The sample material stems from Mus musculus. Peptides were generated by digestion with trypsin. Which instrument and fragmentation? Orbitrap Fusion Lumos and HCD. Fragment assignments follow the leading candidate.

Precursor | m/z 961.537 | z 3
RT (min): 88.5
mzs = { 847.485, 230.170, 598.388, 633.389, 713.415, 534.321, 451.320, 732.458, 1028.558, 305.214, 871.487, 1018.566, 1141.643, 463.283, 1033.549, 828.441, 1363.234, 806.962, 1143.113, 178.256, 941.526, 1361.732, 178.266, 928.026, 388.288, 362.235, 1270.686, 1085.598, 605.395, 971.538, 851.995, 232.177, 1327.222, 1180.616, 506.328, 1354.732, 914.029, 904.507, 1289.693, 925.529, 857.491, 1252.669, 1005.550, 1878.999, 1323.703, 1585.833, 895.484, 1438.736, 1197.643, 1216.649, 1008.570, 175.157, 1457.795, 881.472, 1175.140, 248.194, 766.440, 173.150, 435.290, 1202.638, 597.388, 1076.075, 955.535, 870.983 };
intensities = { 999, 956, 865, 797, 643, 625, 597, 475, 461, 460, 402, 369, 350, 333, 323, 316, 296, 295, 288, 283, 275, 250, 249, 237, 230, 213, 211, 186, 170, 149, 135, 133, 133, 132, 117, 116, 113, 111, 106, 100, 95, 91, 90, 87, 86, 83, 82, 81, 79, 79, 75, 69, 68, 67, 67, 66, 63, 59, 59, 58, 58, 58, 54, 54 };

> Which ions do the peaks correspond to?
y1+ +K(+304.21) (451.320), y2+ +F (598.388), y3+ +D (713.415), y4+ +D (828.441), y5+ +L (941.526), y6+ +S (1028.558), y7+ +L (1141.643), y8+ +E (1270.686), y9++ +K(+304.21) (851.995), y10++ +F (925.529), y12++ +GE (1018.566), y13++ +N(+0.98) (1076.075), y15++ +VV (1175.140), b1+ +(+304.21)-G (362.235), b2+ +T (463.283), b3+ +A (534.321), b4+ +V (633.389), b5+ +V (732.458), b6+ +N(+0.98) (847.485), b7+ +G (904.507), b8+ +E (1033.549), b9+ +F (1180.616), b10++ +K(+304.21) (806.962), b11++ +E (871.487), b12++ +L (928.026), b13++ +S (971.538), b15++ +LD (1085.598), b16++ +D (1143.113), b17++ +F (1216.649), y8-H2O+ (1252.669), a2+ (435.290), a3+ (506.328), a4+ (605.395), a8+ (1005.550), precursor-H2O+++ (955.535), internal GEFK(+304.21) (766.440), tag ion (305.214)

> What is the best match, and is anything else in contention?
(+304.21)-GTAVVN(+0.98)GEFK(+304.21)ELSLDDFK(+304.21)
Conf.: 99%

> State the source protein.
Thioredoxin-dependent peroxide reductase, mitochondrial (Prdx3, P20108), residues 75 to 92 (other genes whose proteins hold it: 1).

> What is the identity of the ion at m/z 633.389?
The m/z 633.389 peak is b4+, meaning the first 4 residues (GTAV), charge 1+.

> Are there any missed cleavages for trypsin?
1, C-terminal to K10.

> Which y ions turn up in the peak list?
y1, y2, y3, y4, y5, y6, y7, y8, y9, y10, y12, y13 and y15.